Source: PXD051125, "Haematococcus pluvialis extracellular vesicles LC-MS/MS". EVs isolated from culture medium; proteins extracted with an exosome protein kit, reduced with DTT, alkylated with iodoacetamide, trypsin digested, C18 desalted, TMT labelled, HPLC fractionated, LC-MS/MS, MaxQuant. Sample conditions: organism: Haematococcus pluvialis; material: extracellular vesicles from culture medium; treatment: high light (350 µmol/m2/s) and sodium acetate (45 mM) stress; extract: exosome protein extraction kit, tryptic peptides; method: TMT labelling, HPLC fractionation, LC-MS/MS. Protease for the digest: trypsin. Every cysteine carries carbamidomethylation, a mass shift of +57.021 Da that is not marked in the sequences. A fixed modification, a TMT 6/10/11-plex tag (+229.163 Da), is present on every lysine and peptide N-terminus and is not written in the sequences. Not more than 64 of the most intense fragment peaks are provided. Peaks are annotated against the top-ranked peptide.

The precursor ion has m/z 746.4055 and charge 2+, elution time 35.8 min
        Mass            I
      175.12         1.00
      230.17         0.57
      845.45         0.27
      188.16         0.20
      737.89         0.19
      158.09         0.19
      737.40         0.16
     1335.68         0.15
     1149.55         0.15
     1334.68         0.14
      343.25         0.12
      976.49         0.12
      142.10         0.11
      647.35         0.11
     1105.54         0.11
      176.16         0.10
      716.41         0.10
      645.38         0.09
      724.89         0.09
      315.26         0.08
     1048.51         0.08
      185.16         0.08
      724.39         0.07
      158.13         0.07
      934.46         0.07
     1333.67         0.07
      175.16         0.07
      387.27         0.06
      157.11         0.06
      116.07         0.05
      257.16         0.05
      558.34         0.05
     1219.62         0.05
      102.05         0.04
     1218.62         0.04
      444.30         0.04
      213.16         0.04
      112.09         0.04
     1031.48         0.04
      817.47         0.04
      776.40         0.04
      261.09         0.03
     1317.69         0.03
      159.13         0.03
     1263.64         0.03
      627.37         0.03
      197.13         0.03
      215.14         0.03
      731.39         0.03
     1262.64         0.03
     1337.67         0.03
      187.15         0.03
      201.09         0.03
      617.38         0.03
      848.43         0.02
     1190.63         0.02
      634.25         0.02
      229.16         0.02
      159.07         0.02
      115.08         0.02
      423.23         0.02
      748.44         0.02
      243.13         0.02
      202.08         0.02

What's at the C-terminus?
Arginine, symbol R.

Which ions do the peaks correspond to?
* 102.05 = immonium E
* 112.09 = immonium R-NH3
* 157.11 = y1-H2O
* 158.09 = y1-NH3
* 159.07 = int(SA)
* 175.12 = y1
* 185.16 = int(IV-CO)
* 201.09 = int(AE)
* 202.08 = int(NS)
* 213.16 = int(IV)
* 215.14 = int(EI-CO)
* 230.17 = intact tag
* 243.13 = int(EI)
* 257.16 = y2-NH3
* 261.09 = int(EM)
* 315.26 = a1
* 343.25 = b1
* 387.27 = y3
* 444.30 = b2
* 558.34 = b3
* 617.38 = a4
* 627.37 = b4-H2O
* 645.38 = b4
* 647.35 = y5
* 716.41 = b5
* 737.40 = prec-H2O 2+
* 737.89 = prec-NH3 2+
* 776.40 = y6
* 845.45 = b6
* 934.46 = y8
* 976.49 = b7
* 1031.48 = y9-NH3
* 1048.51 = y9
* 1105.54 = b8
* 1149.55 = y10
* 1190.63 = a9
* 1218.62 = b9
* 1219.62 = b9 isotope
* 1317.69 = b10

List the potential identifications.
LTNSAEMEIVR
Reliability: 99%

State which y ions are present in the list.
y1, y3, y5, y6, y8, y9 and y10.